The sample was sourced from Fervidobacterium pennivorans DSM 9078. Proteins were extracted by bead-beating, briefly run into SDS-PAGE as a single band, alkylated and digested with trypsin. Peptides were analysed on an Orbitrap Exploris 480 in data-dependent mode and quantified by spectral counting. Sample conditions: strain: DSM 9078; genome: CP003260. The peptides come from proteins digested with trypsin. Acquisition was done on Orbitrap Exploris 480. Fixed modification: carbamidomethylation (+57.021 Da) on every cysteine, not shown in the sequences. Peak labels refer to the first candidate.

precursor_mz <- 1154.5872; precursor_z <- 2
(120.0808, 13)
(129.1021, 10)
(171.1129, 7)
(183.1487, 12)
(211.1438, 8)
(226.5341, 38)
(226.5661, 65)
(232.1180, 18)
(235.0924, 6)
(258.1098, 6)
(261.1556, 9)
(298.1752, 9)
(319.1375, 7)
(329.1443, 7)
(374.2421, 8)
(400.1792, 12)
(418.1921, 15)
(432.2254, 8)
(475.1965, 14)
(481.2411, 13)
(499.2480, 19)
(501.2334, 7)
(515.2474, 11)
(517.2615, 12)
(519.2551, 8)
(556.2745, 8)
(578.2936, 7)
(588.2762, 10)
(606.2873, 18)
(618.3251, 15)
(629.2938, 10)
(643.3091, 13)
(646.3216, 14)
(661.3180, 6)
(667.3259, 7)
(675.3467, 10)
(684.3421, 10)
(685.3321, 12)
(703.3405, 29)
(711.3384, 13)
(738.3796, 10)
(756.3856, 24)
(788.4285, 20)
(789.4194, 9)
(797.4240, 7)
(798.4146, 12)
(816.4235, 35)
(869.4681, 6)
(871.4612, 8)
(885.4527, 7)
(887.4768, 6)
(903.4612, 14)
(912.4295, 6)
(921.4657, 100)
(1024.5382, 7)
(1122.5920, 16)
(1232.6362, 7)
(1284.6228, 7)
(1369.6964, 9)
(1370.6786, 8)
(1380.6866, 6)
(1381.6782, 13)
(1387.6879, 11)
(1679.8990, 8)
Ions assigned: 261.1556 (y2), 374.2421 (y3), 684.3421 (y5), 797.4240 (y6), 1024.5382 (y8), 1679.8990 (y14), 515.2474 (b5), 629.2938 (b6), 912.4295 (b8), 1284.6228 (b12), 756.3856 (b14^2+), 129.1021 (y1-H2O), 667.3259 (y5-NH3), 1380.6866 (b13-H2O), 885.4527 (b16-H2O^2+), 1122.5920 (precursor-CH4SO^2+)
Matches: {"KSSPDNPWTTAVNLIYM[Oxidation]LNK": "probable, 90%"}
Monoisotopic mass: 2307.1569 Da | Error: +1.3 ppm | Matched intensity: 17% | Bonds covered: 8 of 19 | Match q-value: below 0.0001 | Taxon: Fervidobacterium pennivorans | Observed mass: 2307.160 Da | Residues the ladder does not order: K1-D5, P7-W8, T9-V12, N13-L14, Y16-M17, N19-K20